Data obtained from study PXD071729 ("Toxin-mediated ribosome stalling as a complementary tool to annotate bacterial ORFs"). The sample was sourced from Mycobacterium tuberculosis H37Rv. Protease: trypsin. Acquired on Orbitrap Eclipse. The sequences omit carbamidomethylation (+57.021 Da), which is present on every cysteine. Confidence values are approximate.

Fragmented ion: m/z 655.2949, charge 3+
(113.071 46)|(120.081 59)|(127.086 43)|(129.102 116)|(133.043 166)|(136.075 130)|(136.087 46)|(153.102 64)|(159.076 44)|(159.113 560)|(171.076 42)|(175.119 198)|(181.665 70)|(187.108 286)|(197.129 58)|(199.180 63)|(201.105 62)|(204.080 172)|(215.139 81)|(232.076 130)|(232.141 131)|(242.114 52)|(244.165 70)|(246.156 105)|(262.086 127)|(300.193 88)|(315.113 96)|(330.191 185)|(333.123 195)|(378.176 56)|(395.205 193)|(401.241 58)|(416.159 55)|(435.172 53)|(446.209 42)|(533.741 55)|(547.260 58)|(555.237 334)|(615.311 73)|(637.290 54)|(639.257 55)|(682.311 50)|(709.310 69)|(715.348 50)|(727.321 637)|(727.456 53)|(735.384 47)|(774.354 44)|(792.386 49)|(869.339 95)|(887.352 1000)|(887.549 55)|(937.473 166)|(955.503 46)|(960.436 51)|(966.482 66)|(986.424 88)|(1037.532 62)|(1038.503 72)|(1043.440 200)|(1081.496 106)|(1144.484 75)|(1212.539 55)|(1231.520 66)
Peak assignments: y(1) at 175.119, y(2) at 232.141, y(3) at 395.205, y(4) at 555.237, y(6) at 727.321, y(7) at 887.352, y(8) at 986.424, y(9) at 1043.440, y(10) at 1144.484, y(11) at 1231.520, b(2) at 187.108, b(3) at 300.193, b(4) at 401.241, y(3)-NH3 at 378.176, y(5)-NH3 at 639.257, y(6)-H2O at 709.310, y(7)-H2O at 869.339, y(7)-H2O++ at 435.172, b(7)-H2O at 715.348, a(2) at 159.113, internal-TG at 159.076, internal-LT-H2O at 197.129, internal-CA-CO at 204.080, internal-LT at 215.139, internal-CA at 232.076, internal-TC at 262.086, internal-TCA-H2O at 315.113, internal-TCA at 333.123, internal-LTCA at 446.209, imm. C(cam) at 133.043, imm. Y at 136.075
Putative peptide: SVLTCATSTGVCATCYGR (99%)
Modifications: only the fixed ones; Formula: C78H130N24O29S3; Precursor error: +1.6 ppm; Matched intensity: 71%; Cleavages seen: 13 of 17; Protein match: DNA-directed RNA polymerase subunit beta' (rpoC, P9WGY7); Location: 964-981; Precursor neutral mass: 1962.863 Da